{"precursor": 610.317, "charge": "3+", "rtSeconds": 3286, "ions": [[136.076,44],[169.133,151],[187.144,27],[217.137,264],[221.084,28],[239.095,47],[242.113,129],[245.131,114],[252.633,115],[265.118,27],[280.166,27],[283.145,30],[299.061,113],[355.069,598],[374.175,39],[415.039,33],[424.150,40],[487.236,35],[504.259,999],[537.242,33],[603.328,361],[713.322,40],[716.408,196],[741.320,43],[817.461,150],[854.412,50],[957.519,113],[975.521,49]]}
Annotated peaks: 504.259: y4, 252.633: y4++, 603.328: y5, 716.408: y6, 817.461: y7, 975.521: y9, 245.131: b2, 374.175: b3, 537.242: b4, 741.320: b6, 854.412: b7, 487.236: y4-NH3, 957.519: y9-H2O, 217.137: a2, 424.150: internal-MEY, 136.076: Imm-Y
Suggested sequence: IMEYFGISATLVPTMR (high)
Modifications: none; Formula: C83H133N19O23S2; Explained intensity: 68%; Bonds covered: 9 of 15; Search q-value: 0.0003

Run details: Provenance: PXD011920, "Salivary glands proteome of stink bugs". The sample: material: salivary glands (mature females); extract: soluble protein, trypsin digest. Protein digestion was performed with trypsin. The mass spectrometer used for acquisition was Q Exactive Plus.